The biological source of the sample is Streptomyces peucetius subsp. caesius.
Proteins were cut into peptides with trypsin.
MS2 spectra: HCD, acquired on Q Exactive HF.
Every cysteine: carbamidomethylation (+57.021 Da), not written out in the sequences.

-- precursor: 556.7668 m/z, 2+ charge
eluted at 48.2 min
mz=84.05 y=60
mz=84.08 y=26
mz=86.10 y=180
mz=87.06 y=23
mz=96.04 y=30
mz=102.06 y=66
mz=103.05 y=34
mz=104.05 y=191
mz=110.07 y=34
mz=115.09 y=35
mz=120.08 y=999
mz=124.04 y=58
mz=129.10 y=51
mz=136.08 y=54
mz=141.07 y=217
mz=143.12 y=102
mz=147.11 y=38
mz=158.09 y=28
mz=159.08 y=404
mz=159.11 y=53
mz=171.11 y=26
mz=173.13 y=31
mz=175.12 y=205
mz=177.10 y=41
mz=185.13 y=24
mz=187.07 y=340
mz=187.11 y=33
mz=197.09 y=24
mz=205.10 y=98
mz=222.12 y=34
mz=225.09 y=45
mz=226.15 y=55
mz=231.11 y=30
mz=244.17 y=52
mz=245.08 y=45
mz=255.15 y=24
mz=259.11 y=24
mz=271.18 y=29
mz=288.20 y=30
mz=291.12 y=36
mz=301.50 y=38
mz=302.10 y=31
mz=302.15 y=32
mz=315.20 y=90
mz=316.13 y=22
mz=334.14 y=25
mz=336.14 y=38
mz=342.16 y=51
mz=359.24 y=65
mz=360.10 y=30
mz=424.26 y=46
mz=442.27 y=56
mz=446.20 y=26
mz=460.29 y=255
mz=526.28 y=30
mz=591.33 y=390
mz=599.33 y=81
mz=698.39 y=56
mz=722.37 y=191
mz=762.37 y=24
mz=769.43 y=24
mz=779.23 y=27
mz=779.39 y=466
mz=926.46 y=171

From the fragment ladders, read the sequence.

Precursor m/z 556.7668, charge 2+, neutral mass 1111.519 Da.

y-ion ladder, read starting at the C-terminus, from H2O plus a proton (19.018):
y1 175.12: +156.10 = R
y2 288.20: +113.08 = L/I
y3 359.24: +71.04 = A
y4 460.29: +101.05 = T
y5 591.33: +131.04 = M
y6 722.37: +131.04 = M
y7 779.39: +57.02 = G
y8 926.46: +147.07 = F
Gap from the last y ion to MH+: 186.07 = perhaps W, or A + D, or E + G (order unknown)

b ions read from the N-terminal end; the starting point is a proton (1.007):
b ion 187.07: +186.06 = perhaps W, or A + D, or E + G (order unknown)
b ion 334.14: +147.07 = F

Combined: (186.06 Da)FGMMTALR. These steps give only the mass of each gap. Each L may be isoleucine.

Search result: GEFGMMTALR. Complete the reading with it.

GE weighs 186.064, for the gap of 186.06.
The peptide's calculated mass is 1111.515 Da.

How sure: almost certain
Peak assignments: 84.05: imm(E-H2O), 86.10: imm(L/I), 102.06: imm(E), 104.05: imm(M), 120.08: imm(F), 158.09: y1-NH3, 159.08: a2, 175.12: y1, 177.10: int. FG-CO, 185.13: int. AL, 187.07: b2, 205.10: int. FG, 271.18: y2-NH3, 288.20: y2, 316.13: b3-H2O, 334.14: b3, 336.14: int. FGM, 359.24: y3, 460.29: y4, 591.33: y5, 722.37: y6, 779.39: y7, 926.46: y8